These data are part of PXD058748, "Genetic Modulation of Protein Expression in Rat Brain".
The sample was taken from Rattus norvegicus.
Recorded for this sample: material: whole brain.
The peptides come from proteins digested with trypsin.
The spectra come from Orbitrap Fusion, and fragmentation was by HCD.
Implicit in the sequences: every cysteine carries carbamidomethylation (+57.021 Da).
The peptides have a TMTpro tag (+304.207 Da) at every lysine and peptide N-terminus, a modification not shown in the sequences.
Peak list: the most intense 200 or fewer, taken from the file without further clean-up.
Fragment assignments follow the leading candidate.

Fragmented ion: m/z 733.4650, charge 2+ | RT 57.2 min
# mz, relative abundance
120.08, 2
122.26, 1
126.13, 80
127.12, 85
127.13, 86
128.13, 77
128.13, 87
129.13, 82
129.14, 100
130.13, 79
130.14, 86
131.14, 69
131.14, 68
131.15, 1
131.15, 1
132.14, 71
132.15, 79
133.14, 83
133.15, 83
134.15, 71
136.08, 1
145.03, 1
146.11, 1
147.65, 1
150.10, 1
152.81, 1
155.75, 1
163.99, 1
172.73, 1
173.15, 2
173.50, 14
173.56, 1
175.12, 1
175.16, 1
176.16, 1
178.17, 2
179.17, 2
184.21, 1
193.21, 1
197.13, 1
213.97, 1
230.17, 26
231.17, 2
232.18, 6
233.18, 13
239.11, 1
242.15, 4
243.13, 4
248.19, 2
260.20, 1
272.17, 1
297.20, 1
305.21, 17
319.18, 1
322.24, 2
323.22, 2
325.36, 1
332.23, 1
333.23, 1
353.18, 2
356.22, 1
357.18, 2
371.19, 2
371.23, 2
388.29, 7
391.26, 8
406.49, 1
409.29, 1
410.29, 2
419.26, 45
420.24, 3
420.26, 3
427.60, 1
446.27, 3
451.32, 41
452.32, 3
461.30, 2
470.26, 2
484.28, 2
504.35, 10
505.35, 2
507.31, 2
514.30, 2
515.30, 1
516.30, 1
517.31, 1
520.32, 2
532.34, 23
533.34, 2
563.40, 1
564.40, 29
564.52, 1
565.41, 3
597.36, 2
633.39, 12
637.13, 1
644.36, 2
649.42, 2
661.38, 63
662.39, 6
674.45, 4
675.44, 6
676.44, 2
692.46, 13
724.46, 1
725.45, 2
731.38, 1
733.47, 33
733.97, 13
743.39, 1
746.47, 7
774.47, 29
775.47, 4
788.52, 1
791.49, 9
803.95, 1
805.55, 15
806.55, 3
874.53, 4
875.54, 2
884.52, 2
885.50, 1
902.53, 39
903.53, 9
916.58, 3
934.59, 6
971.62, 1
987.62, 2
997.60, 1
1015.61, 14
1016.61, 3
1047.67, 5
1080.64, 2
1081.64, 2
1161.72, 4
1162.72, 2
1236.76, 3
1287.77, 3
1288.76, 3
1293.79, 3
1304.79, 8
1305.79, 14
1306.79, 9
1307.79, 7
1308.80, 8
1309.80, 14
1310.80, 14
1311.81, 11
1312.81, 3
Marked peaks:
126.13: tag reporter
127.12: tag reporter
127.13: tag reporter
128.13: tag reporter
128.13: tag reporter
129.13: tag reporter
129.14: tag reporter
130.13: tag reporter
130.14: tag reporter
131.14: tag reporter
131.14: tag reporter
131.15: tag reporter
131.15: tag reporter
132.14: tag reporter
132.15: tag reporter
133.14: tag reporter
133.15: tag reporter
134.15: tag reporter
242.15: internal LQ
243.13: internal LE
305.21: intact tag
353.18: internal ELQ-H2O
356.22: internal LEL
371.19: internal ELQ
391.26: a1
419.26: b1
420.26: b1 isotope
451.32: y1
452.32: y1 isotope
484.28: internal LELQ
504.35: a2
505.35: a2 isotope
532.34: b2
533.34: b2 isotope
564.40: y2
565.41: y2 isotope
633.39: a3
644.36: b3-NH3
661.38: b3
662.39: b3 isotope
674.45: y3-H2O
675.44: y3-NH3
676.44: y3-NH3 isotope
692.46: y3
724.46: parent-H2O²⁺
733.47: parent²⁺
733.97: parent²⁺ isotope
746.47: a4
774.47: b4
775.47: b4 isotope
788.52: y4-NH3
805.55: y4
806.55: y4 isotope
874.53: a5
875.54: a5 isotope
884.52: b5-H2O
885.50: b5-NH3
902.53: b5
903.53: b5 isotope
916.58: y5-H2O
934.59: y5
987.62: a6
997.60: b6-H2O
1015.61: b6
1016.61: b6 isotope
1047.67: y6
Best match: NLELQLK (99%)
Modified residues: only the fixed ones
Chemical formula: C54[13C]14H118N12[15N]4O18
Theoretical neutral mass: 1464.9161 Da
Precursor mass error: -0.5 ppm
Bond coverage: 6 of 6
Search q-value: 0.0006
Precursor neutral mass: 1464.915 Da
Residues whose order the peaks leave open: none